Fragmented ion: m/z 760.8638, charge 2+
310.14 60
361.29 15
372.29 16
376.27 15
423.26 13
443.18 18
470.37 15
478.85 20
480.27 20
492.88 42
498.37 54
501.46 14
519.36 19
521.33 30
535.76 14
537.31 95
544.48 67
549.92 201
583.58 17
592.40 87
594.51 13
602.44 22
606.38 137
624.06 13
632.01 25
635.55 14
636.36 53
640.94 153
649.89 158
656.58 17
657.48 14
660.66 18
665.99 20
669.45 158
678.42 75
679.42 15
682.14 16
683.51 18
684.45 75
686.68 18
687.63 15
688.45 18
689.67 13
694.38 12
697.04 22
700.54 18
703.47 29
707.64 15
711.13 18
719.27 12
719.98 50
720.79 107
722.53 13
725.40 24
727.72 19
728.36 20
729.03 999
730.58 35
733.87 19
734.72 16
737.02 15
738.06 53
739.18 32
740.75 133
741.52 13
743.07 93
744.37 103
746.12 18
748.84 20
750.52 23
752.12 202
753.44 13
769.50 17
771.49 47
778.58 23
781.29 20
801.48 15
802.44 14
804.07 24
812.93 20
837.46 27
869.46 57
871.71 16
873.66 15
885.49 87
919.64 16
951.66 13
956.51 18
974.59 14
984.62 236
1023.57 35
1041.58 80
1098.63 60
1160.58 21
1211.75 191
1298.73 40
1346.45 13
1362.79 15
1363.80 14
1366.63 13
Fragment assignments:
b6	984.62
precursor-H2O(2+)	752.12
b8(2+)	549.92
b9	1211.75
b11-H2O(2+)	669.45
b10(2+)	649.89
b10-H2O(2+)	640.94
b9(2+)	606.38
y6	537.31
b5	885.49
b7	1041.58
b11(2+)	678.42
b3	684.45
b8	1098.63
y3	310.14
b2	498.37
y7	636.36
b4	771.49
b6(2+)	492.88
b10	1298.73
b7(2+)	521.33
y9	837.46
y8	750.52
y11	1160.58
Candidate sequences:
#1 [TMT6plex]-MHWSNVGGLSGM[Oxidation] 0.99
Modified residues: a TMT 6/10/11-plex tag on the N-terminus and oxidation on M12 | Molecular formula: C62[13C]4H102N17[15N]O19S2 | Calculated mass: 1519.7115 Da | Mass error: +1.0 ppm | Matched intensity: 44% | Backbone bonds with an ion: 11 of 11 | Source protein: Zinc phosphodiesterase ELAC protein 2 (ELAC2, Q9BQ52) | Protein positions: 113-124 | Cleavage: one end was not made by the enzyme

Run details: Sample: Homo sapiens. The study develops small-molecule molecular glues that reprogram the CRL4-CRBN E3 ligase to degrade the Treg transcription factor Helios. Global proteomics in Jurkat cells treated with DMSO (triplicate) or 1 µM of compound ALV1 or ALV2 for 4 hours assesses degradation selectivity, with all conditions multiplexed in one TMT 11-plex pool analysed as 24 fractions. The sample: run type: fraction series; strain: Jurkat; material: cells; health: T-cell acute lymphoblastic leukemia cell line; time: 4 hours; tmt channels: vehicle (DMSO) x3, ALV1 1 µM, ALV2 1 µM; fraction: 18. Protein digestion was performed with trypsin. Peptides were fragmented with CID and the spectra were recorded on Orbitrap Fusion Lumos. Fragment tolerance: 0.5 m/z.